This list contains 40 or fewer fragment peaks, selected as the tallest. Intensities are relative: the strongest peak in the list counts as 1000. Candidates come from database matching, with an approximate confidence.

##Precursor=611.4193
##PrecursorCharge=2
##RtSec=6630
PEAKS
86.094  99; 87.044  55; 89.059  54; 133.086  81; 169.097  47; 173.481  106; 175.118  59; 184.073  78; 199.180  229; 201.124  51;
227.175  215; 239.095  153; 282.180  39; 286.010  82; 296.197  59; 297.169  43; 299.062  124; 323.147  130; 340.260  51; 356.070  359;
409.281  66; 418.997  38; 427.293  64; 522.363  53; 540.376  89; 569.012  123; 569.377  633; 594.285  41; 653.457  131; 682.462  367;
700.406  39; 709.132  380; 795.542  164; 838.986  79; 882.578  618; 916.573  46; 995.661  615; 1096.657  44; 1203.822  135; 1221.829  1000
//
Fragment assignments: 175.118 (y_1); 569.377 (y_5); 682.462 (y_6); 795.542 (y_7); 882.578 (y_8); 995.661 (y_9); 227.175 (b_2); 340.260 (b_3); 427.293 (b_4); 540.376 (b_5); 653.457 (b_6); 409.281 (b_4-H2O); 522.363 (b_5-H2O); 199.180 (a_2); 1221.829 (p); 169.097 (int(PA)); 201.124 (int(LS)); 282.180 (int(LPA))
Rank 1: LLLSLLPALLR (99%)
Mods: none; Chemical formula: C59H108N14O13; Calculated monoisotopic mass: 1220.8220 Da; Precursor error: +1.6 ppm; Intensity explained: 66%; Bond coverage: 6 of 10; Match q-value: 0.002; Residues the ladder does not order: P7-L10

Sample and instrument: Organism(s): Homo sapiens. Sample conditions: run type: fraction series; strain: SK-N-MC expressing HLA-A*02:01; material: cells; health: Ewing sarcoma; treatment: untreated; extract: HLA class I peptides (bb7.2 immunoprecipitation); fraction: 2. Sample preparation did not include digestion with a protease. MS/MS acquired on Orbitrap Fusion.